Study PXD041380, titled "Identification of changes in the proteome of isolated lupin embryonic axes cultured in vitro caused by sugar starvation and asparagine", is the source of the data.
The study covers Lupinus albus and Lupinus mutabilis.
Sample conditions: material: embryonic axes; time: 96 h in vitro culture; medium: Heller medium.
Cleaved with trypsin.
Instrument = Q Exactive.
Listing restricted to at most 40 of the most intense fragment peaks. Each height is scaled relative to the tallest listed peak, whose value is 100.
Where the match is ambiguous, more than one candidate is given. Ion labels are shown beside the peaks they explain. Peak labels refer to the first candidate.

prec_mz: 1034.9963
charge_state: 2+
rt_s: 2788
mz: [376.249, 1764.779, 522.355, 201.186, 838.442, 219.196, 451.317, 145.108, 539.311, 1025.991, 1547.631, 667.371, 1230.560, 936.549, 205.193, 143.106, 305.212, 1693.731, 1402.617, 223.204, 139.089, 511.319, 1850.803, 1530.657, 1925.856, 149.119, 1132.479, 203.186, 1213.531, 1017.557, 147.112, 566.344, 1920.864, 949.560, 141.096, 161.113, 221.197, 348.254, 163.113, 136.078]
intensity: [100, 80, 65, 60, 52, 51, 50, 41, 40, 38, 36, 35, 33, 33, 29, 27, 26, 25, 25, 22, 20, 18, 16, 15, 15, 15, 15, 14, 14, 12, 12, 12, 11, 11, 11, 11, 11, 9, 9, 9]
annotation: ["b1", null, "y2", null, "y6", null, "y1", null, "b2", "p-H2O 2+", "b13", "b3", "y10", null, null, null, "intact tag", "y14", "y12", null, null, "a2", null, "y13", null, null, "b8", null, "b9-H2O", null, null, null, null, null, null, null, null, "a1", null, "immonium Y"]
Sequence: (itraq8)-AYQGDC(mmts)GSVGGSDAK(itraq8)
ID confidence: very high
Runners-up: none close
Chemical formula: C71[13C]14H137N23[15N]2O30S2
Theoretical neutral mass: 2067.9815 Da
Mass error: -1.7 ppm
Share of listed intensity explained: 54%
Cleavages seen: 8 of 14
Protein match: Putative CAP domain-containing protein (Lalb_Chr11g0063331, A0A6A4PPZ6)
Residues: 68-82